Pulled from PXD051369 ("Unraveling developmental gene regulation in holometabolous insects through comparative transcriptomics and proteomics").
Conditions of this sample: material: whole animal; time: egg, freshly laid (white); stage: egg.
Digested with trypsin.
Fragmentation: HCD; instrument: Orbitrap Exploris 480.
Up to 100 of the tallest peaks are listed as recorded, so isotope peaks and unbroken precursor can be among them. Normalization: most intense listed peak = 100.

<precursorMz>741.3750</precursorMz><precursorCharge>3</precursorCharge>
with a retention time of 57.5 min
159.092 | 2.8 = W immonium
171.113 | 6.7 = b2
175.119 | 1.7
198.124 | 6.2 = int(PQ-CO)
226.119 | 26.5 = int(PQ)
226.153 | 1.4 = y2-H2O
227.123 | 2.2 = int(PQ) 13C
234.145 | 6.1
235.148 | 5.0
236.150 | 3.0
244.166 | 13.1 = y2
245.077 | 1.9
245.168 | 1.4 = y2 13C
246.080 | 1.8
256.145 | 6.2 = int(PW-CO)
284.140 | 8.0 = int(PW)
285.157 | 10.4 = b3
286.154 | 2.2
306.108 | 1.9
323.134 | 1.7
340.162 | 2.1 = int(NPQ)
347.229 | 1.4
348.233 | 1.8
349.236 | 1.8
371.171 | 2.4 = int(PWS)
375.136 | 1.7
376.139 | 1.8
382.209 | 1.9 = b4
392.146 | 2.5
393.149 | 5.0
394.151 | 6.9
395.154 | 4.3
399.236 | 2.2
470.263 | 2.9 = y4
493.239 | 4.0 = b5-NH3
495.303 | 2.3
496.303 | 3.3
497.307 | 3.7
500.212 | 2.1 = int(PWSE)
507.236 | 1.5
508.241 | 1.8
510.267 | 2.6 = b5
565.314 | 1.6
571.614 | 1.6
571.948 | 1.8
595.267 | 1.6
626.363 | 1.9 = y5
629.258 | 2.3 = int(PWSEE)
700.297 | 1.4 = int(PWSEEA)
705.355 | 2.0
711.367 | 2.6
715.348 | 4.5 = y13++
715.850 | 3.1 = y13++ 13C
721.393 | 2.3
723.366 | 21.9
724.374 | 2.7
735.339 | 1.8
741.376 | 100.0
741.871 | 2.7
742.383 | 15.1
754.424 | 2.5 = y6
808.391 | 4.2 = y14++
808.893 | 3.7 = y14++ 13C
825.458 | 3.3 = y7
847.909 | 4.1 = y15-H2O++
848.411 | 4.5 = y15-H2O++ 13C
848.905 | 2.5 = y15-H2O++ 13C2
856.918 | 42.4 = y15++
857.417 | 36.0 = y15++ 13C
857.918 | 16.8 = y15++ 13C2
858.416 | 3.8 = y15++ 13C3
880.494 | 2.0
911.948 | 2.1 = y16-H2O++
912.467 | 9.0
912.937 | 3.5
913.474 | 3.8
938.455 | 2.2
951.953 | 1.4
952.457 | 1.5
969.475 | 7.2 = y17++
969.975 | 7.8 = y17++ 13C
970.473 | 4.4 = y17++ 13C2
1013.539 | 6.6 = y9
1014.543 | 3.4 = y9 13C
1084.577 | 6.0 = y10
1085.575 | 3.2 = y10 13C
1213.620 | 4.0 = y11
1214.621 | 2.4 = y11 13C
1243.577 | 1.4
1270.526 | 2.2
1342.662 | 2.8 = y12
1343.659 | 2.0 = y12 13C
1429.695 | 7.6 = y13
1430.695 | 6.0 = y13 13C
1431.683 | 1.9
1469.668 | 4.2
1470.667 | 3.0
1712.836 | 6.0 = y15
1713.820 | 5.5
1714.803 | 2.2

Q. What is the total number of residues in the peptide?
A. Residue count: 20.

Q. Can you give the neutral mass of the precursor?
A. Neutral mass: 2221.103 Da; formula: (m/z − 1.00728) × 3.

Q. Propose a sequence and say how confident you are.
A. IGNPQPWSEEATSAQRPEPK (90%)

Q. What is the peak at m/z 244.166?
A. m/z 244.166 is identified as y2, representing the last 2 residues (PK), charge 1+.

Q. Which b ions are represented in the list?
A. b2, b3, b4 and b5.

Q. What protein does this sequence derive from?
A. Replication protein A subunit (BmRPA1, Q5TLD3), residues 115 to 134.